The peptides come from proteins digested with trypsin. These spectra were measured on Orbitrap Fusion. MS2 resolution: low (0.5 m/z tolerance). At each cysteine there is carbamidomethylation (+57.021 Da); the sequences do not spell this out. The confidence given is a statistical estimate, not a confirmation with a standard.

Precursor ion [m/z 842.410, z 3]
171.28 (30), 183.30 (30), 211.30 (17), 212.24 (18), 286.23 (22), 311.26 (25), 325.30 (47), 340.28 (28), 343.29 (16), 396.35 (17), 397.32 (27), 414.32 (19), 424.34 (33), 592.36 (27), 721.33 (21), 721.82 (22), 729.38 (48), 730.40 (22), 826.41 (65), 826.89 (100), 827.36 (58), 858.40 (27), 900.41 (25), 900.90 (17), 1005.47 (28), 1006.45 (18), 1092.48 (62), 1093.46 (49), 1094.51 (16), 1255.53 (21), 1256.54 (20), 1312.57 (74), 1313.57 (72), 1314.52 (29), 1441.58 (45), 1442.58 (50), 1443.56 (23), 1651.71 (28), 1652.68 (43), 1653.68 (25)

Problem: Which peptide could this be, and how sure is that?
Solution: LGATVVGEFPIEGYSFEHCSAVR (confidence 99%)

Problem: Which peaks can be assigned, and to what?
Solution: 592.36 is y5 | 729.38 is y6 +H | 858.40 is y7 +E | 1005.47 is y8 +F | 1092.48 is y9 +S | 1255.53 is y10 +Y | 1312.57 is y11 +G | 1441.58 is y12 +E | 721.33 is y12^2 | 1651.71 is y14 +PI | 826.41 is y14^2 | 900.41 is y15^2 +F | 171.28 is b2 +LG | 343.29 is b4 +AT | 414.32 is a5 or y4-H2O | 730.40 is y6 iso1 | 1006.45 is y8 iso1 | 1093.46 is y9 iso1 | 1256.54 is y10 iso1 | 1313.57 is y11 iso1 | 1442.58 is y12 iso1

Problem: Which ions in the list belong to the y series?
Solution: y5, y6, y7, y8, y9, y10, y11, y12, y14 and y15.

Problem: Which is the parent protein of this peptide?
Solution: Flavodoxin (Tery_2559, Q111R5), residues 116 to 138.

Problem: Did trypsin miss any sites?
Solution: Missed cleavages: none.

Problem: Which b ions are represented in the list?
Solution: b2 and b4.